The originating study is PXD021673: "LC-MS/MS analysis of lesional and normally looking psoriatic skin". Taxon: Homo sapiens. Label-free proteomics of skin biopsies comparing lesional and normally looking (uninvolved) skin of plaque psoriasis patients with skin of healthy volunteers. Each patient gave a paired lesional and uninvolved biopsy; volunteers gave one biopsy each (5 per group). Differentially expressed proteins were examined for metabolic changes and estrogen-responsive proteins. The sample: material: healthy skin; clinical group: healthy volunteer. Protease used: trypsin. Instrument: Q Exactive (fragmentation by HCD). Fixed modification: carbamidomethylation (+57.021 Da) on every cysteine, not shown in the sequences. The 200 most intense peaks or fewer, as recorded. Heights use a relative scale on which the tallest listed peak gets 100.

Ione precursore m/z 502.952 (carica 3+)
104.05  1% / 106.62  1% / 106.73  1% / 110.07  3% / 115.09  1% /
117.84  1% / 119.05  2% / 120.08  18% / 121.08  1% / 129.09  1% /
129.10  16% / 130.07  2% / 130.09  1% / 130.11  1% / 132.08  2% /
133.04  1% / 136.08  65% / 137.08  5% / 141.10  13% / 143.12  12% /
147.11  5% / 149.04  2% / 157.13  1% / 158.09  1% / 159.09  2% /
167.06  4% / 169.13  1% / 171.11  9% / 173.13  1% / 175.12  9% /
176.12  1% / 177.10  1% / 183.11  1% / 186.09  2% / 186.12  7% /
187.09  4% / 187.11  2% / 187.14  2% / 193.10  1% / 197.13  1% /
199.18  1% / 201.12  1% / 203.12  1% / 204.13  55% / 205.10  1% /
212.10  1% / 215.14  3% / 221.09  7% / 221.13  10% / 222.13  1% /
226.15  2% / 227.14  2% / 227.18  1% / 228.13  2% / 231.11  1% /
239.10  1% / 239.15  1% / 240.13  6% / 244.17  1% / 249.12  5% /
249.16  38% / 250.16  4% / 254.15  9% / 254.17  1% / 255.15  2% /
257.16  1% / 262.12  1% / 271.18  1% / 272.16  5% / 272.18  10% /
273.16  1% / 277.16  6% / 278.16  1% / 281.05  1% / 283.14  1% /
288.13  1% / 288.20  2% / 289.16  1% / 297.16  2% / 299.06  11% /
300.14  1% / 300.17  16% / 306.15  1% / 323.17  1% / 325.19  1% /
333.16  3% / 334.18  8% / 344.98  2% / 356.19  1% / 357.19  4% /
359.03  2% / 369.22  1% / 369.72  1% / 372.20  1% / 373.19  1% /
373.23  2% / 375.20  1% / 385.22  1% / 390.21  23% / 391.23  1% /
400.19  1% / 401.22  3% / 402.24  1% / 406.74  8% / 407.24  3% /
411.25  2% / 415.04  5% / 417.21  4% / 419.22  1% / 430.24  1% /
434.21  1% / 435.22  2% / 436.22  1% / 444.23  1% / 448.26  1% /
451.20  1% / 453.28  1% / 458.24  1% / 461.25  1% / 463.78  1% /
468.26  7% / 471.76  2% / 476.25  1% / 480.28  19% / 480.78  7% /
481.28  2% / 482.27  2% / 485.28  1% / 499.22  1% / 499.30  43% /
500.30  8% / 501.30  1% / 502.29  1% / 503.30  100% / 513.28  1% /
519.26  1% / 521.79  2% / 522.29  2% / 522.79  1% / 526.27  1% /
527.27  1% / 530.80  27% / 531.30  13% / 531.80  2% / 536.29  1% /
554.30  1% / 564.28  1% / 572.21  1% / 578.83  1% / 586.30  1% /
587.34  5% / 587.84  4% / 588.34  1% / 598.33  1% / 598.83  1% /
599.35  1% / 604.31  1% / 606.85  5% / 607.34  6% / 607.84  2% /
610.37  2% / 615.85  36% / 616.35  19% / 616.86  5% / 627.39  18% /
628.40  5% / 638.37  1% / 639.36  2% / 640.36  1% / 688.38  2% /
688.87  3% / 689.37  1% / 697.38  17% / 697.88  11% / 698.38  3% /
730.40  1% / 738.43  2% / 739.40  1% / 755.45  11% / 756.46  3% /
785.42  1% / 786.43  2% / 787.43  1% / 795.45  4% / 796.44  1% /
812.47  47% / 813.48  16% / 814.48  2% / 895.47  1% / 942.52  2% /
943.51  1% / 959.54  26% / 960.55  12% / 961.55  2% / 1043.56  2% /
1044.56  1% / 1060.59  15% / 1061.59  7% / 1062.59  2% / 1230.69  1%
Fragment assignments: [(175.12, "y1"), (288.20, "y2"), (402.24, "y3"), (499.30, "y4"), (627.39, "y5"), (755.45, "y6"), (812.47, "y7"), (406.74, "y7²⁺"), (959.54, "y8"), (480.28, "y8²⁺"), (1060.59, "y9"), (530.80, "y9²⁺"), (587.34, "y10²⁺"), (1230.69, "y11"), (615.85, "y11²⁺"), (697.38, "y12²⁺"), (277.16, "b2"), (334.18, "b3"), (158.09, "y1-NH3"), (271.18, "y2-NH3"), (385.22, "y3-NH3"), (482.27, "y4-NH3"), (610.37, "y5-NH3"), (738.43, "y6-NH3"), (369.72, "y6-NH3²⁺"), (795.45, "y7-NH3"), (942.52, "y8-NH3"), (471.76, "y8-NH3²⁺"), (1043.56, "y9-NH3"), (521.79, "y9-H2O²⁺"), (522.29, "y9-NH3²⁺"), (578.83, "y10-NH3²⁺"), (606.85, "y11-H2O²⁺"), (607.34, "y11-NH3²⁺"), (688.38, "y12-H2O²⁺"), (688.87, "y12-NH3²⁺"), (249.16, "a2"), (143.12, "internal GL-CO"), (171.11, "internal GL"), (177.10, "internal FG-CO"), (186.09, "internal GQ"), (187.14, "internal LT-CO"), (193.10, "internal YG-CO"), (197.13, "internal LT-H2O"), (205.10, "internal FG"), (212.10, "internal PN"), (215.14, "internal LT"), (221.09, "internal YG"), (221.13, "internal TF-CO"), (226.15, "internal KP"), (228.13, "internal NL"), (231.11, "internal TF-H2O"), (249.12, "internal TF"), (254.15, "internal GLT-H2O"), (257.16, "internal QK"), (272.16, "internal GLT"), (288.13, "internal TFG-H2O"), (306.15, "internal TFG"), (325.19, "internal PNL"), (333.16, "internal FGQ"), (434.21, "internal TFGQ"), (435.22, "internal YGLT"), (453.28, "internal KPNL"), (461.25, "internal FGQK"), (120.08, "imm F"), (136.08, "imm Y"), (121.08, "imm F M+1"), (137.08, "imm Y M+1"), (176.12, "y1 M+1"), (222.13, "internal TF-CO M+1"), (250.16, "a2 M+1"), (255.15, "internal GLT-H2O M+1"), (273.16, "internal GLT M+1"), (278.16, "b2 M+1"), (407.24, "y7²⁺ M+1"), (480.78, "y8²⁺ M+1"), (481.28, "y8²⁺ M+2"), (500.30, "y4 M+1"), (501.30, "y4 M+2"), (522.79, "y9-NH3²⁺ M+1"), (531.30, "y9²⁺ M+1"), (531.80, "y9²⁺ M+2"), (587.84, "y10²⁺ M+1"), (588.34, "y10²⁺ M+2"), (607.84, "y11-NH3²⁺ M+1"), (616.35, "y11²⁺ M+1"), (616.86, "y11²⁺ M+2"), (628.40, "y5 M+1"), (689.37, "y12-NH3²⁺ M+1"), (697.88, "y12²⁺ M+1"), (698.38, "y12²⁺ M+2"), (756.46, "y6 M+1"), (813.48, "y7 M+1"), (814.48, "y7 M+2"), (960.55, "y8 M+1"), (961.55, "y8 M+2"), (1044.56, "y9-NH3 M+1"), (1061.59, "y9 M+1"), (1062.59, "y9 M+2")]
Match: IYGLTFGQKPNLR (prob. 0.99)
Theoretical neutral mass: 1505.8354 Da
Cleavages seen: 12 of 12
Protein match: Podocan (PODN, Q7Z5L7)
Order not fixed by the main ion series: none